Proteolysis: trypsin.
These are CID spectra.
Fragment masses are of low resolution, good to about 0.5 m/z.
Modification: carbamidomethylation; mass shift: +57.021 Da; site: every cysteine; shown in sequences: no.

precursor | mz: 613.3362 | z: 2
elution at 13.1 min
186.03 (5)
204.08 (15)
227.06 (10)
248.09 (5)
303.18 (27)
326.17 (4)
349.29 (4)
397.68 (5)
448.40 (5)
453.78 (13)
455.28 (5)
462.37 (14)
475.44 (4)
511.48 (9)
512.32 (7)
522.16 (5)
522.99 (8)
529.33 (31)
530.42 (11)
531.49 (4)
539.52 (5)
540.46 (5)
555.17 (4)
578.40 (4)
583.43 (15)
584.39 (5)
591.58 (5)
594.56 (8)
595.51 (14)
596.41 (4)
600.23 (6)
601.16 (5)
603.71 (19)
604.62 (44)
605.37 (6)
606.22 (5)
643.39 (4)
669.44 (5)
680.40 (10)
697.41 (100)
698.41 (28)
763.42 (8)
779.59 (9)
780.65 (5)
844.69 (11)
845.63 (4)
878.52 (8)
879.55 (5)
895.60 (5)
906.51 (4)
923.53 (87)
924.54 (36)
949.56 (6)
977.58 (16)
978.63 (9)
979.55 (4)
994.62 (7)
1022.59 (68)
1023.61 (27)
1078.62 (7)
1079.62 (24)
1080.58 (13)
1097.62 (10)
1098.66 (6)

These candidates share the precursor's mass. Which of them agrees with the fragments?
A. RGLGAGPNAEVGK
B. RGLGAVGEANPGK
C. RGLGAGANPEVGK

Select C (RGLGAGANPEVGK).

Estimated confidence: confident
Matched peaks: b8 697.41; b10 923.53; b11 1022.59; prec-H2O++ 604.62; b10 13C 924.54; y5 529.33; b8 13C 698.41; b11 13C 1023.61; y3 303.18; b12 1079.62; y2 204.08; b7 583.43; b10++ 462.37; b12 13C 1080.58; y5 13C 530.42; b8-NH3 680.40; a8 669.44; a10 895.60; b7 13C 584.39; b5 455.28; b10-NH3 906.51; y6 643.39